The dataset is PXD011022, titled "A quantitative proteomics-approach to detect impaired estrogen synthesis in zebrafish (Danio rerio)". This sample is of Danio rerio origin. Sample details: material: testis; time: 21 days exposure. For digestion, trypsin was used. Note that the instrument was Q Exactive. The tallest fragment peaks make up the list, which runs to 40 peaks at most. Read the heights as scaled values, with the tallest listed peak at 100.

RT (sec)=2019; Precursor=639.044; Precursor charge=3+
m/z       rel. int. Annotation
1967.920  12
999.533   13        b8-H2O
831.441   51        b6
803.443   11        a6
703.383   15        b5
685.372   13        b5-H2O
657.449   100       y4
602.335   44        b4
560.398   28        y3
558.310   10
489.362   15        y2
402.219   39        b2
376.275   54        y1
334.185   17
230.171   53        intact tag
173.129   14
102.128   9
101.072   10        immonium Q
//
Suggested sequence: [TMT6plex]-GDVTTQVSLQPALK[TMT6plex]
Est. probability: 99%
Modifications: a TMT 6/10/11-plex tag on the N-terminus and a TMT 6/10/11-plex tag on K14
Calculated mass: 1914.1192 Da
Explained intensity: 88%
Bond coverage: 8 of 13
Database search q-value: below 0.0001
Protein match: Superoxide dismutase (sod2, Q6P980)
Protein positions: 78-91
Organism: Danio rerio
Observed mass: 1914.110 Da
Order taken from the database: G1-D2, V3-T4, V7-Q10